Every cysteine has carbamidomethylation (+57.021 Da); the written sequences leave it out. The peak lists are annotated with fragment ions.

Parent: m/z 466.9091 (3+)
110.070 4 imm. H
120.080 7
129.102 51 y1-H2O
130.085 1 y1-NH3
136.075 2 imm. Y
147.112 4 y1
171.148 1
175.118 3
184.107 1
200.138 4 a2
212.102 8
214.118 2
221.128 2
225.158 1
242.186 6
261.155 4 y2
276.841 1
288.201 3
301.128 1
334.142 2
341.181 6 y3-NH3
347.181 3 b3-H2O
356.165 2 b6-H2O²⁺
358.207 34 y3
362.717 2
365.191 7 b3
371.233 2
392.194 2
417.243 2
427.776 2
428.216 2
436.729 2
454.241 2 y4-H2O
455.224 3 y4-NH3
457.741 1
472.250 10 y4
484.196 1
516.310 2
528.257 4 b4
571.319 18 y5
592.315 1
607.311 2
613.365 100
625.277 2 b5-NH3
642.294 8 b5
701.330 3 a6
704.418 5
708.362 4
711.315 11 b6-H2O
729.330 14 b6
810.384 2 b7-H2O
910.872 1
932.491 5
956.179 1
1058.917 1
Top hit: NIHYNSVVNPNK
Certainty: near certain, 99%
Modifications: none
Matched intensity: 52%
Precursor neutral mass: 1397.705 Da

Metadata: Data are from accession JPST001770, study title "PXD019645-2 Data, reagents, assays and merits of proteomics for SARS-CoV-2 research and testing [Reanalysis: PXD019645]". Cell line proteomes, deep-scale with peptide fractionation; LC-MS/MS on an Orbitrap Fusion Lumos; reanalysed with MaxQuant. Enzyme: trypsin. Spectrometer: Orbitrap Fusion Lumos.